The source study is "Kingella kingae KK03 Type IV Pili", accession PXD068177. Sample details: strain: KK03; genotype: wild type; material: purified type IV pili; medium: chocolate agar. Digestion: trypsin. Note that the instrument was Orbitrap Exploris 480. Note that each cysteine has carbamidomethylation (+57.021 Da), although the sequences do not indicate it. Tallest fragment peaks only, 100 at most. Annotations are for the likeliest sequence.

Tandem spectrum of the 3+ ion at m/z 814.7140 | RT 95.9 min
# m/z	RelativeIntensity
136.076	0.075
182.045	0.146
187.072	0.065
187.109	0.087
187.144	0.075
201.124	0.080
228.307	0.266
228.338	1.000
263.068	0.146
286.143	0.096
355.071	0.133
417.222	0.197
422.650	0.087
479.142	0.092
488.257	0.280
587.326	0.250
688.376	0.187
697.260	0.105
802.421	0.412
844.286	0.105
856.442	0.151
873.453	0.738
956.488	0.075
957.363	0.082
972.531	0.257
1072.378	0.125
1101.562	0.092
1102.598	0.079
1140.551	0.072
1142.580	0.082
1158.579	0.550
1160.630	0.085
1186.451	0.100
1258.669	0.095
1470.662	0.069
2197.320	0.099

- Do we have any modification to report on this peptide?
  Yes. To report: oxidation on M2 and oxidation on M7.

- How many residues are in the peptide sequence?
  Residues: 23.

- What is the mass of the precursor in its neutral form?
  2441.120 Da, obtained as 3 × (m/z − 1.00728).

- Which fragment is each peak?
  417.222 → y4+
488.257 → y5+
587.326 → y6+
688.376 → y7+
802.421 → y8+
873.453 → y9+
972.531 → y10+
1101.562 → y11+
1158.579 → y12+
263.068 → b2+
479.142 → b4+
697.260 → b6+
844.286 → b7+
957.363 → b8+
1072.378 → b9+
856.442 → y9-NH3+
187.072 → GE internal
201.124 → TV internal

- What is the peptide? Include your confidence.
  DM[Oxidation]SEAFM[Oxidation]IDLVGEVANTVAGNAR (99%)